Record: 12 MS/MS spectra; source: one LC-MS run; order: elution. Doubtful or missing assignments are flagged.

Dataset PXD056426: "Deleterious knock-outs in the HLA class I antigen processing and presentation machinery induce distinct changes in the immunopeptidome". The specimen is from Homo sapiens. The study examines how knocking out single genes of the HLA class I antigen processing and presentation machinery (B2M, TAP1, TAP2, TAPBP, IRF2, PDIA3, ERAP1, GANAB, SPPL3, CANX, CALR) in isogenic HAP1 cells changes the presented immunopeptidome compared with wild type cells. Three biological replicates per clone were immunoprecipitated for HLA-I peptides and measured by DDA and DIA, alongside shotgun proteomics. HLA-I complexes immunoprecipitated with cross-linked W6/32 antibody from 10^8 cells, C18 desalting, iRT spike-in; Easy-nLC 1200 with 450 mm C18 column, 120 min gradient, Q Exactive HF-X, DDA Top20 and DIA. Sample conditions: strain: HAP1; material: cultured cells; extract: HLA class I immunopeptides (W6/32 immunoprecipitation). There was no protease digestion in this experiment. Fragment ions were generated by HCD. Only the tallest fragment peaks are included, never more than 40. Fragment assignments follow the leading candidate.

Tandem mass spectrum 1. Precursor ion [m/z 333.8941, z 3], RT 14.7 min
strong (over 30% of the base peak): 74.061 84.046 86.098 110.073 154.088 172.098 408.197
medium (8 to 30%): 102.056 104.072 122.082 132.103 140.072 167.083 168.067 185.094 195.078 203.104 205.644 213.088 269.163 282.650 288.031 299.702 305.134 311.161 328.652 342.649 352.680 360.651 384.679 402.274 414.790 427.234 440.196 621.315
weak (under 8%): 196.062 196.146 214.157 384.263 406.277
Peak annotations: no assignments
What it could be: no confident match

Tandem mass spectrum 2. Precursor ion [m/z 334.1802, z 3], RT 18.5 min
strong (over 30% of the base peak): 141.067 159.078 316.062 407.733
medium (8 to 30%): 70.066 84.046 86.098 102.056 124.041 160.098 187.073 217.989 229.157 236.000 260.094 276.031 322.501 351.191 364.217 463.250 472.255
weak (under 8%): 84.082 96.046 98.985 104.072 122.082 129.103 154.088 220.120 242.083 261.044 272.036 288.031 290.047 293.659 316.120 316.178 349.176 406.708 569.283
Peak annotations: 70.066 [immonium P], 84.046 [immonium E-H2O], 86.098 [immonium L/I], 102.056 [immonium E], 159.078 [a2], 187.073 [b2], 229.157 [y2], 364.217 [y6^2], 407.733 [y7^2], 463.250 [y8-H2O^2], 472.255 [y8^2]
What it could be:
1. GESGRERPL (0.85)
Modified residues: none; Intensity explained: 43%; Cleavages seen: 4 of 8; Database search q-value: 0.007; From protein: Ubiquitin carboxyl-terminal hydrolase 11 (USP11, P51784); Residues whose order the peaks leave open: G4-R7, P8-L9

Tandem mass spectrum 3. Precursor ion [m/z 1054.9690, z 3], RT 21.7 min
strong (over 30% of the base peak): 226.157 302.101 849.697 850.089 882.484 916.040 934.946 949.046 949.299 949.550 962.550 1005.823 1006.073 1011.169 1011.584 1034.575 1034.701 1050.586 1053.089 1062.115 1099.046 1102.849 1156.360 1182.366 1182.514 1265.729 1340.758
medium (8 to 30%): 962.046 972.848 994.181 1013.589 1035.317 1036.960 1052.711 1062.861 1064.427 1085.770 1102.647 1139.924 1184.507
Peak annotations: no assignments
What it could be: no reliable match

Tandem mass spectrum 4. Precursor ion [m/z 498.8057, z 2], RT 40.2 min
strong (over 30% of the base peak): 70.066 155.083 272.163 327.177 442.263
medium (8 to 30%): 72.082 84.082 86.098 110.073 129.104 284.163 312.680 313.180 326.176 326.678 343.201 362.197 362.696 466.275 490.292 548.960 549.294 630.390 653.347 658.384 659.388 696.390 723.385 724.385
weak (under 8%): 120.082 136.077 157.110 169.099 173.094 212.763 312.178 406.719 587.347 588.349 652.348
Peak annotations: 70.066 [immonium P], 72.082 [immonium V], 86.098 [immonium L/I], 272.163 [y3], 490.292 [p-NH3^2]
What it could be:
1. REVRALGVP (0.45)

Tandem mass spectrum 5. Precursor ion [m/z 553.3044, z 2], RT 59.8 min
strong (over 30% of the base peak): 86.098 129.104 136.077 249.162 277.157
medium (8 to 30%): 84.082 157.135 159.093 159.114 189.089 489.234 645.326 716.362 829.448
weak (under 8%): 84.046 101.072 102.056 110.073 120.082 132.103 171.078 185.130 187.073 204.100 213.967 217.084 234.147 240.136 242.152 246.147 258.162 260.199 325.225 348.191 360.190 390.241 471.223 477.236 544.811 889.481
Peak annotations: no assignments
What it could be: no confident match

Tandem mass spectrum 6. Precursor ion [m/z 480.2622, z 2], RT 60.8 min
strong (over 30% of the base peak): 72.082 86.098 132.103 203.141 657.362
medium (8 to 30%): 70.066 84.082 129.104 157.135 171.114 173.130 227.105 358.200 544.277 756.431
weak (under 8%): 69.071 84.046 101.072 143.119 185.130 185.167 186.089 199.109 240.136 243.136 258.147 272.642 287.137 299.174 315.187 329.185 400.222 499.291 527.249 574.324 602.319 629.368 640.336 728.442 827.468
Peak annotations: 70.066 [immonium P], 84.046 [immonium E-H2O], 84.082 [immonium K-NH3], 86.098 [immonium L/I], 132.103 [y1], 240.136 [b2-H2O], 243.136 [y2-H2O], 258.147 [b2], 358.200 [y3], 574.324 [a6], 602.319 [b6]
What it could be:
1. KEGSSIPEL (0.55)

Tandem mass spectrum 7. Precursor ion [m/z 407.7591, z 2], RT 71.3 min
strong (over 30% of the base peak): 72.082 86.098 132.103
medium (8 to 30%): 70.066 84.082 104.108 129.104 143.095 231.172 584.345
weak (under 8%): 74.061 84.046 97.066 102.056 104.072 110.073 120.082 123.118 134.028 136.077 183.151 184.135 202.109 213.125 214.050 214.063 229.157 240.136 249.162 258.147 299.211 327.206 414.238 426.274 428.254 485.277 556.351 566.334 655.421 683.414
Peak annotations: 72.082 [immonium V], 84.046 [immonium E-H2O], 84.082 [immonium K-NH3], 86.098 [immonium L/I], 102.056 [immonium E], 132.103 [y1], 231.172 [y2], 240.136 [b2-H2O], 258.147 [b2], 327.206 [internal GIGV], 428.254 [b4], 485.277 [b5], 556.351 [a6], 566.334 [b6-H2O], 584.345 [b6], 655.421 [a7], 683.414 [b7]
What it could be:
1. KEGIGVVL (0.95)
Modified residues: none; Intensity explained: 72%; Cleavages seen: 5 of 7; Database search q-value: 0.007; From protein: Kinesin-like protein KIF16B (KIF16B, Q96L93); Residues whose order the peaks leave open: K1-E2, G3-I4

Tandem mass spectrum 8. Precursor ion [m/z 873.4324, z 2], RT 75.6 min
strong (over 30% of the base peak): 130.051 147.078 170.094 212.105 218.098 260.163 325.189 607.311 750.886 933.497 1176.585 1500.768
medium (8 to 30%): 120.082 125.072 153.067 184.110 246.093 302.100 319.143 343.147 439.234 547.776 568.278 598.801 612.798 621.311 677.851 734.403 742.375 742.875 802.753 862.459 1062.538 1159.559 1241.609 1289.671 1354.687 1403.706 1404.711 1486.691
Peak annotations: no assignments
What it could be: no reliable match

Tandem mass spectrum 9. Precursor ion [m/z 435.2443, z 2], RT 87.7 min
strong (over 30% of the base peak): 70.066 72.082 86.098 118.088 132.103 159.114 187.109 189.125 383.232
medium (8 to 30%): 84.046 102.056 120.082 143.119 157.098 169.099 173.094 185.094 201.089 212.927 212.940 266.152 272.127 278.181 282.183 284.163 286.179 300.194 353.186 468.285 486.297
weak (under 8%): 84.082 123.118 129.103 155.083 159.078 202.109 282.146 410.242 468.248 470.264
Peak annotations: 70.066 [immonium P], 84.046 [immonium E-H2O], 86.098 [immonium L/I], 102.056 [immonium E], 132.103 [y1], 173.094 [a2], 189.125 [y2], 201.089 [b2], 272.127 [b3], 282.183 [internal PLA]
What it could be:
1. AEAAGPLAGL (0.70)
2. ATSPINPAV (0.15)
The evidence is split between these peptides.

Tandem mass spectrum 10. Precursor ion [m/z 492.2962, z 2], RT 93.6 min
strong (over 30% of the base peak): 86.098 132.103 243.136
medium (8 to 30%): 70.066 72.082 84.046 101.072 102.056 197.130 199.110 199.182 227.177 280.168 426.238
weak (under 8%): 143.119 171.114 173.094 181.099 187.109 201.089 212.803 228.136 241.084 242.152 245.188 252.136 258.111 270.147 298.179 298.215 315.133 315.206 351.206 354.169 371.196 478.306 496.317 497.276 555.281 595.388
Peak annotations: no assignments
What it could be: no peptide assigned

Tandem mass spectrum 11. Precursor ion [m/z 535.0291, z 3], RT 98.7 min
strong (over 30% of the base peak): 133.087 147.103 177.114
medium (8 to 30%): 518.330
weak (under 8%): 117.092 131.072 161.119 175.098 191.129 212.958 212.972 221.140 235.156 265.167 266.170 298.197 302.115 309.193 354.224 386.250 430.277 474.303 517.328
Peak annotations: no assignments
What it could be: no confident match

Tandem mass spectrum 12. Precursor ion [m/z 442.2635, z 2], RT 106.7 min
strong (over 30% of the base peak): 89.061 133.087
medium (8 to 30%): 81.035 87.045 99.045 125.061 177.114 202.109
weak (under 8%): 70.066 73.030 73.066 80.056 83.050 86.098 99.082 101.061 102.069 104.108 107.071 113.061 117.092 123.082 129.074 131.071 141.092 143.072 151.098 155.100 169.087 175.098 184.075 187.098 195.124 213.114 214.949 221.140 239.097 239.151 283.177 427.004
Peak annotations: no assignments
What it could be: no confident match